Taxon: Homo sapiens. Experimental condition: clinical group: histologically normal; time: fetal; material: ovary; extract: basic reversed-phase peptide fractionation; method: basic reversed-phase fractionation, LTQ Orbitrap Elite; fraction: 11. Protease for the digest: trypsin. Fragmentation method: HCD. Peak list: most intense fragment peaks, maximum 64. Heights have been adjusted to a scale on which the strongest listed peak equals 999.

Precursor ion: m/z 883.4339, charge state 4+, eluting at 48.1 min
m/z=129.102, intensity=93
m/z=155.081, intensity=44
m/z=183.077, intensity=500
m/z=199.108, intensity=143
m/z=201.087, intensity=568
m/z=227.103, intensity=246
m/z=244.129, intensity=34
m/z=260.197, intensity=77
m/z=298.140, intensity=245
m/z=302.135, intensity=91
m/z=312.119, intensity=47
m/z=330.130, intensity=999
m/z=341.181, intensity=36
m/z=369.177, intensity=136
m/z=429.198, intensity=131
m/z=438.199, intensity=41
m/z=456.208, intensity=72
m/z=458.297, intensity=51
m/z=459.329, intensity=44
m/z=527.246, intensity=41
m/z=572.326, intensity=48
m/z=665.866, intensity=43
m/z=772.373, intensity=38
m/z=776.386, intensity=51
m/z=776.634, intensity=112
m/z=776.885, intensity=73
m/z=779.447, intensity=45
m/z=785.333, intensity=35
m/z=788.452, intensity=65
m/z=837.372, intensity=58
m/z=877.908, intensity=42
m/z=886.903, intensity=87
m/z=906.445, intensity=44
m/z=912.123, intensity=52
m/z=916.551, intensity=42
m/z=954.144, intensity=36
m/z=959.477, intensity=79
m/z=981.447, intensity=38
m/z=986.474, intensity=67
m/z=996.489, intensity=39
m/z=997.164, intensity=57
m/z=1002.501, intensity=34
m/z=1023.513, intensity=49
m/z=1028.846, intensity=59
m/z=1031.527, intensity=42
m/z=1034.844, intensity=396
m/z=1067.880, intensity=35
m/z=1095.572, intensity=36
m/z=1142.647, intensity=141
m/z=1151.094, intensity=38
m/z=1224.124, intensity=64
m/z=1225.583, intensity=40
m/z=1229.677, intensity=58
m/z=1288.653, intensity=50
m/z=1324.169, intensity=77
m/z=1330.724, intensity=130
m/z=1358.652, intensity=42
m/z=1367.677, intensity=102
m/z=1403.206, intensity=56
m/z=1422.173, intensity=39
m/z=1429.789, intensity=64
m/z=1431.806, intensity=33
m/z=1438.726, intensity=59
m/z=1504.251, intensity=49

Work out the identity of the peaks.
{"y2": 260.20, "y4": 459.33, "y7": 788.45, "y8": 916.55, "y10": 1142.65, "y11": 1229.68, "y12": 1330.72, "y12^2": 665.87, "y13": 1429.79, "y14^2": 779.45, "y18^2": 1031.53, "y19^2": 1095.57, "y21^2": 1224.12, "y22^2": 1288.65, "y23^2": 1324.17, "y24^2": 1367.68, "y24^3": 912.12, "y25^2": 1403.21, "y26^2": 1438.73, "y26^3": 959.48, "y27^3": 1002.50, "y28^3": 1034.84, "y29^3": 1067.88, "b2": 201.09, "b3": 330.13, "b4": 429.20, "y1-H2O": 129.10, "y20-NH3^2": 1151.09, "b2-H2O": 183.08, "b3-H2O": 312.12, "a3": 302.14, "internal PE-CO": 199.11, "internal PE": 227.10, "internal DK": 244.13, "internal PEA": 298.14, "internal PEAA": 369.18, "internal PEAAS": 456.21, "internal PEAASA": 527.25}

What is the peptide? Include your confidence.
[+42.0106]-SAEVPEAASAEEQKEMEDKVTSPEKAEEAKLK
Chance of being right: 0.99
Close rivals: none close

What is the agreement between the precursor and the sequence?
theoretical_mz=883.4318; error=+2.4 ppm.

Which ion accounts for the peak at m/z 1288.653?
Peak at m/z 1288.653, assigned y22^2: the last 22 residues (EEQKEMEDKVTSPEKAEEAKLK), charge 2+.

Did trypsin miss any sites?
Count: 4. Location: after K14, K19, K25 and K30.